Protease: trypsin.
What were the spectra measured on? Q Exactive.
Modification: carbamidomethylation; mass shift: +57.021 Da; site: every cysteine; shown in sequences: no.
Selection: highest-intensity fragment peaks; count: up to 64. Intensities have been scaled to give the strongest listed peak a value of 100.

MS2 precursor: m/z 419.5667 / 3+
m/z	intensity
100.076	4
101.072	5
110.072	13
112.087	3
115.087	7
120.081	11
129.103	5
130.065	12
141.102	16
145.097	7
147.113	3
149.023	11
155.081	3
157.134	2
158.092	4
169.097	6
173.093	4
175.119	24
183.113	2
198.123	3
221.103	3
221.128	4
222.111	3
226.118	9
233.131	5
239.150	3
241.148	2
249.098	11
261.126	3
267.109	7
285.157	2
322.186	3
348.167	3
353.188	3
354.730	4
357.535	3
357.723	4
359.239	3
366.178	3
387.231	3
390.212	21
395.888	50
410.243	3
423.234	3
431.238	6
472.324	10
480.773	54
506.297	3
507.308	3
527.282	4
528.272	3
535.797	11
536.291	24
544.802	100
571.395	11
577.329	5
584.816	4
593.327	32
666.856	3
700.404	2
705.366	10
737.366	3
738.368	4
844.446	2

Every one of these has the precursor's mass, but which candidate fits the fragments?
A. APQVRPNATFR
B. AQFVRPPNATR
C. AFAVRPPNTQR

A

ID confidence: 99%
Identified fragments: y9++ (544.802); y8++ (480.773); y10+++ (395.888); y10++ (593.327); y1 (175.119); y9-NH3++ (536.291); a2 (141.102); y9-H2O++ (535.797); immonium F (120.081); y6 (705.366); internal PQ (226.118); internal AT-CO (145.097); y7++ (431.238); b2 (169.097); immonium Q (101.072); y10-NH3++ (584.816); y1-NH3 (158.092); internal AT (173.093); immonium R-NH3 (112.087); y2 (322.186); y6++ (353.188); internal PQ-CO (198.123); y3 (423.234); internal AT-H2O (155.081); y7-NH3 (844.446)